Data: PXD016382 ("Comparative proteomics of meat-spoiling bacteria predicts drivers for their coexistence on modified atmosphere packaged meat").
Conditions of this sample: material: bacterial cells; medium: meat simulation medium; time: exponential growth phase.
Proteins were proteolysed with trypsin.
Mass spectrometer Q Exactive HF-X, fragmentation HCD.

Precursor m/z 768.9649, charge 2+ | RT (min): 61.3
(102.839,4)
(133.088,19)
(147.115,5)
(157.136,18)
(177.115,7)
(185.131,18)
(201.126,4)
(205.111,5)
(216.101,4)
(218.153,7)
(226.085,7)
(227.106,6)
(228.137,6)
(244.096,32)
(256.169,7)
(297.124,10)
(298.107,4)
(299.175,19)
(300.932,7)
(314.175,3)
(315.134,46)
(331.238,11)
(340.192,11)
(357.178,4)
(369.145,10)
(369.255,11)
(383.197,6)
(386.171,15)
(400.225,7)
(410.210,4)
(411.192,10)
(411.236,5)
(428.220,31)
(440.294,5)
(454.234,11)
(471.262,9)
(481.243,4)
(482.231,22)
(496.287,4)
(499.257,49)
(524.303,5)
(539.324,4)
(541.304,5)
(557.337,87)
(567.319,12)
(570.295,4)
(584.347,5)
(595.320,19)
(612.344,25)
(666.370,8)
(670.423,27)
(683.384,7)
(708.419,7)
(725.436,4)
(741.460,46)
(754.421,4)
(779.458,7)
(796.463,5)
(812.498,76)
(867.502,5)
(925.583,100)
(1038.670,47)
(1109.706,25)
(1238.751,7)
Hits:
1) ALNEAIIAALPELAK	99%
Chemical formula: C70H121N17O21
Backbone bonds with an ion: 12 of 14
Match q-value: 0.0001
Neutral mass: 1535.915 Da
Ions assigned: 147.115 = y1, 157.136 = a2, 185.131 = b2, 201.126 = y2-NH3, 216.101 = int(NE-CO), 218.153 = y2, 226.085 = int(NE-H2O), 227.106 = int(PE), 228.137 = int(LN), 244.096 = int(NE), 256.169 = int(IAA), 297.124 = int(NEA-H2O), 299.175 = b3, 314.175 = int(EAI), 315.134 = int(NEA), 331.238 = y3, 340.192 = int(LPE), 369.255 = int(AIIA), 400.225 = a4, 410.210 = b4-H2O, 411.192 = b4-NH3, 428.220 = b4, 471.262 = a5, 481.243 = b5-H2O, 482.231 = b5-NH3, 499.257 = b5, 539.324 = y5-H2O, 557.337 = y5, 584.347 = a6, 595.320 = b6-NH3, 612.344 = b6, 670.423 = y6, 725.436 = b7, 741.460 = y7, 796.463 = b8, 812.498 = y8, 867.502 = b9, 925.583 = y9, 1038.670 = y10, 1109.706 = y11, 1238.751 = y12